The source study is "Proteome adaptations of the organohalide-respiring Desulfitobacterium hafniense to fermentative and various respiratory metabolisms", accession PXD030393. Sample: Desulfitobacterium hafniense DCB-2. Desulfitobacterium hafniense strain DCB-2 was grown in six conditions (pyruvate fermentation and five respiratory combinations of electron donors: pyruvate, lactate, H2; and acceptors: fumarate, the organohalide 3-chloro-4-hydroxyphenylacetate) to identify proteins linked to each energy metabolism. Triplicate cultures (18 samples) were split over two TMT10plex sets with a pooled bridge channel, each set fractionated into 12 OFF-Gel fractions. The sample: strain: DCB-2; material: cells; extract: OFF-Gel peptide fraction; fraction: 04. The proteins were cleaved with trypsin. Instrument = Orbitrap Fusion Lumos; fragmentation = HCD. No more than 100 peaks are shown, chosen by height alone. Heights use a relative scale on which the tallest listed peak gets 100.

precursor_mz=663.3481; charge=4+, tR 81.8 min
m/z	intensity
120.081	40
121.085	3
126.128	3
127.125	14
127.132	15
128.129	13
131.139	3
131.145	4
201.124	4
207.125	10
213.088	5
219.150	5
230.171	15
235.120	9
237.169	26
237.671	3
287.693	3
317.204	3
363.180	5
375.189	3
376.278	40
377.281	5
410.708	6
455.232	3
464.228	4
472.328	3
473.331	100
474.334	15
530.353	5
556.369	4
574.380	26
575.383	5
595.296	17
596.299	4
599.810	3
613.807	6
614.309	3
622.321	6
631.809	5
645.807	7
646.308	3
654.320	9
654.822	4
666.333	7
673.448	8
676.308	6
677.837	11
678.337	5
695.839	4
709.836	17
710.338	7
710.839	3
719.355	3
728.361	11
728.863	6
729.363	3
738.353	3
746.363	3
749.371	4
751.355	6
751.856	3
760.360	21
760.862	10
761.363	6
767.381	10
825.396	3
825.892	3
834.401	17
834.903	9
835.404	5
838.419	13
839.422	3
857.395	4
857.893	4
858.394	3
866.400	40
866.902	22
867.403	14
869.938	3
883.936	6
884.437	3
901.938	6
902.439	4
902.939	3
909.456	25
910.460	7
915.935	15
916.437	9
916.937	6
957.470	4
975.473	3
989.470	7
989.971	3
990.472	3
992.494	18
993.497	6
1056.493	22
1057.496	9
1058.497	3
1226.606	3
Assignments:
| m/z | ion |
|---|---|
| 376.278 | y1 |
| 473.331 | y2 |
| 237.169 | y2^2 |
| 574.380 | y3 |
| 287.693 | y3^2 |
| 673.448 | y4 |
| 317.204 | b1 |
| 595.296 | b3 |
| 666.333 | b4 |
| 767.381 | b5 |
| 838.419 | b6 |
| 909.456 | b7 |
| 1056.493 | b8 |
| 645.807 | b10^2 |
| 709.836 | b11^2 |
| 760.360 | b12^2 |
| 866.400 | b14^2 |
| 915.935 | b15^2 |
| 989.470 | b16^2 |
| 556.369 | y3-H2O |
| 749.371 | b5-H2O |
| 992.494 | b8-CH4SO |
| 1226.606 | b10-CH4SO |
| 751.355 | b12-H2O^2 |
| 857.395 | b14-H2O^2 |
| 201.124 | int. VT |
| 207.125 | int. PH-CO |
| 213.088 | int. PD |
| 235.120 | int. PH |
| 363.180 | int. PHQ |
| 464.228 | int. PHQT |
| 676.308 | int. PHQTPD |
| 120.081 | imm(F) |
| 230.171 | intact tag |
| 126.128 | reporter |
| 127.125 | reporter |
| 127.132 | reporter |
| 128.129 | reporter |
| 131.139 | reporter |
| 131.145 | reporter |
| 121.085 | imm(F) isotope |
| 237.671 | y2^2 isotope |
| 377.281 | y1 isotope |
| 474.334 | y2 isotope |
| 575.383 | y3 isotope |
| 596.299 | b3 isotope |
| 646.308 | b10^2 isotope |
| 710.338 | b11^2 isotope |
| 710.839 | b11^2 2nd isotope |
| 751.856 | b12-H2O^2 isotope |
| 760.862 | b12^2 isotope |
| 761.363 | b12^2 2nd isotope |
| 839.422 | b6 isotope |
| 857.893 | b14-H2O^2 isotope |
| 858.394 | b14-H2O^2 2nd isotope |
| 866.902 | b14^2 isotope |
| 867.403 | b14^2 2nd isotope |
| 910.460 | b7 isotope |
| 916.437 | b15^2 isotope |
| 916.937 | b15^2 2nd isotope |
| 989.971 | b16^2 isotope |
| 990.472 | b16^2 2nd isotope |
| 993.497 | b8-CH4SO isotope |
| 1057.496 | b8 isotope |
| 1058.497 | b8 2nd isotope |
Leading candidate: [+229.1629]-SYDATAAM[+15.9949]PHQTPDVFVTPK[+229.1629]
Match confidence: 99%
Next best: none
PTMs: a TMT 6/10/11-plex tag on the N-terminus, oxidation on M8 and a TMT 6/10/11-plex tag on K20
Calculated monoisotopic mass: 2649.3514 Da
Error: +4.5 ppm
Intensity explained: 81%
Bond coverage: 16 of 19
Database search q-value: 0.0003
Precursor neutral mass: 2649.363 Da
Peptide ends: one end was not made by the enzyme
Residues the ladder does not order: Y2-D3, P9-H10, P13-D14